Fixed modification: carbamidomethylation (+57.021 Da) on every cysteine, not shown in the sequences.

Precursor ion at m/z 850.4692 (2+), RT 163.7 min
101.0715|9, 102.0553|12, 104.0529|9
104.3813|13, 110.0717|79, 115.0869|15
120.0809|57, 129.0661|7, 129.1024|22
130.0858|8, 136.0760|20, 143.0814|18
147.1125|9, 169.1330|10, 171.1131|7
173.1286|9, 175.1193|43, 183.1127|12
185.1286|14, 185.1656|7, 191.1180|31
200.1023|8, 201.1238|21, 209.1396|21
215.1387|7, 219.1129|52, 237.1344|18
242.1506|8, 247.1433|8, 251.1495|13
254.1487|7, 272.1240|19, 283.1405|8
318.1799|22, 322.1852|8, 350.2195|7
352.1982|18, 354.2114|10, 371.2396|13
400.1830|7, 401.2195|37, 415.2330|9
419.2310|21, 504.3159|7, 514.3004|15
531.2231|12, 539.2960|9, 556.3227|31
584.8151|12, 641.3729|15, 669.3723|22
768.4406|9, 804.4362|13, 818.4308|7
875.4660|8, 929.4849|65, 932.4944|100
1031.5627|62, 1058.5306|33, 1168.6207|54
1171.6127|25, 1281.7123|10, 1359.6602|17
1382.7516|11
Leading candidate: AFVTLHVGAGTFQPVR (99%)
Chemical formula: C79H122N22O20
Intensity explained: 66%
Measured neutral mass: 1698.924 Da
Order taken from the database: A1-F2, G10-Q13, P14-V15
Ion assignments:
175.1193,y1+
371.2396,y3+
804.4362,y7+
875.4660,y8+
932.4944,y9+
1031.5627,y10+
1168.6207,y11+
584.8151,y11++
1281.7123,y12+
1382.7516,y13+
219.1129,b2+
318.1799,b3+
419.2310,b4+
669.3723,b6+
768.4406,b7+
354.2114,y3-NH3+
401.2195,b4-H2O+
514.3004,b5-H2O+
191.1180,a2+
641.3729,a6+
129.0661,int. GA
173.1286,int. VT-CO
183.1127,int. VT-H2O
201.1238,int. VT
209.1396,int. HV-CO
215.1387,int. TL
237.1344,int. HV
247.1433,int. FV
251.1495,int. LH
350.2195,int. LHV
352.1982,int. TLH
101.0715,immonium Q
110.0717,immonium H
120.0809,immonium F
Likely also present: AAEAGMIEPFEPGQVR (2+, m/z 851.42): b2+ 143.0814, b3+ 272.1240, b5+ 400.1830, b6+ 531.2231, y5+ 556.3227, y8+ 929.4849, y9+ 1058.5306, y10+ 1171.6127

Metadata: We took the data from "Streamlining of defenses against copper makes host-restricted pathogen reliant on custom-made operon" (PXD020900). Sample source (organism): Bordetella bronchiseptica. Sample details: material: cells; medium: Stainer-Scholte medium. Digestion: trypsin. Data acquired on Q Exactive.